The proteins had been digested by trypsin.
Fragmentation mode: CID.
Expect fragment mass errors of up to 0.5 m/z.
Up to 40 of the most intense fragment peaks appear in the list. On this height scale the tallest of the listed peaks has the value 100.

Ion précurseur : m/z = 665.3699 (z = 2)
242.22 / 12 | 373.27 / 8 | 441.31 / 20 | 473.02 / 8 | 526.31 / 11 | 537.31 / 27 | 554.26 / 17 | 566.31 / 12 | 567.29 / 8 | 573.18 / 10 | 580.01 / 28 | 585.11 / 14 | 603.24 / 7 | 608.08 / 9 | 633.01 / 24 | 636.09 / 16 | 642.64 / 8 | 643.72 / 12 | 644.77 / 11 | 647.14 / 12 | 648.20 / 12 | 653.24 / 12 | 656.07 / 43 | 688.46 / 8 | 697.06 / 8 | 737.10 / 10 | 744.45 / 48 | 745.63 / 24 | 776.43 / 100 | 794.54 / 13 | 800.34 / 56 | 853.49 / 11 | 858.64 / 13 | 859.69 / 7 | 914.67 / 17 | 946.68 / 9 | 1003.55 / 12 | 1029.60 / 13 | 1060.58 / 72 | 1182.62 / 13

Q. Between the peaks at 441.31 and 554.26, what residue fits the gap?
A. With a residue mass of 113.08, leucine or isoleucine (L/I) matches the gap of 112.95.

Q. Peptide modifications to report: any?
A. Yes. Modification entry: carbamidomethylation on the N-terminus.

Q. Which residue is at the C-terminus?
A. The residue is arginine (R).

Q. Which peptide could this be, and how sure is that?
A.
1) (cam)-IVGGGLPIGGYGGR, 85%

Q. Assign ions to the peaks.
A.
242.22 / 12 [a2] | 373.27 / 8 [n/a] | 441.31 / 20 [b5] | 473.02 / 8 [n/a] | 526.31 / 11 [a6] | 537.31 / 27 [b6-17] | 554.26 / 17 [b6] | 566.31 / 12 [y6] | 567.29 / 8 [n/a] | 573.18 / 10 [n/a] | 580.01 / 28 [n/a] | 585.11 / 14 [n/a] | 603.24 / 7 [n/a] | 608.08 / 9 [n/a] | 633.01 / 24 [n/a] | 636.09 / 16 [n/a] | 642.64 / 8 [n/a] | 643.72 / 12 [n/a] | 644.77 / 11 [n/a] | 647.14 / 12 [n/a] | 648.20 / 12 [n/a] | 653.24 / 12 [n/a] | 656.07 / 43 [prec-18(2+)] | 688.46 / 8 [n/a] | 697.06 / 8 [n/a] | 737.10 / 10 [n/a] | 744.45 / 48 [n/a] | 745.63 / 24 [n/a] | 776.43 / 100 [y8] | 794.54 / 13 [n/a] | 800.34 / 56 [n/a] | 853.49 / 11 [n/a] | 858.64 / 13 [n/a] | 859.69 / 7 [n/a] | 914.67 / 17 [n/a] | 946.68 / 9 [y10] | 1003.55 / 12 [y11] | 1029.60 / 13 [n/a] | 1060.58 / 72 [y12] | 1182.62 / 13 [n/a]

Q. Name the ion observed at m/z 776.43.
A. The peak at m/z 776.43 is assigned to y8, which represents the last 8 residues (PIGGYGGR), charge 1+.

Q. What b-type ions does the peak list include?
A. b5 and b6.